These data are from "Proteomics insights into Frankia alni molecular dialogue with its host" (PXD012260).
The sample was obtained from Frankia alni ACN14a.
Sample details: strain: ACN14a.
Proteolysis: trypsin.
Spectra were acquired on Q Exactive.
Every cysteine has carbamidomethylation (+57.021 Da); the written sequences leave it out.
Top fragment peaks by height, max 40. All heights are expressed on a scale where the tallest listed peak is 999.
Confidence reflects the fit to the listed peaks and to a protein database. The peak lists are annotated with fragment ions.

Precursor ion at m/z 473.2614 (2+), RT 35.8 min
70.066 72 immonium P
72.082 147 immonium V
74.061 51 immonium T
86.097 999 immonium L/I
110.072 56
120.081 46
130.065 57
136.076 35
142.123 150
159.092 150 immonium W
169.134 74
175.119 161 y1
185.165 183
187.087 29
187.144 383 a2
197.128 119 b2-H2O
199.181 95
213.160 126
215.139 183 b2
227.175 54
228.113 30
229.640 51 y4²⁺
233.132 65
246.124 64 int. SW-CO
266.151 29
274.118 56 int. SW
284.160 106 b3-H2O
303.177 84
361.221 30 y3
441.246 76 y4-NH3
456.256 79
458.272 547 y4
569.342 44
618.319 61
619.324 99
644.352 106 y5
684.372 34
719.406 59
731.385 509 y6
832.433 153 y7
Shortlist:
  ITSWPSVR, 99%
Monoisotopic mass: 944.5080 Da
Explained intensity: 73%
Bonds covered: 6 of 7
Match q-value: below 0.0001
Protein: Intracellular proteinase with glutamine amidotransferase-like domain (Partial match) (FRAAL5336, Q0REY3)
Organism: Frankia alni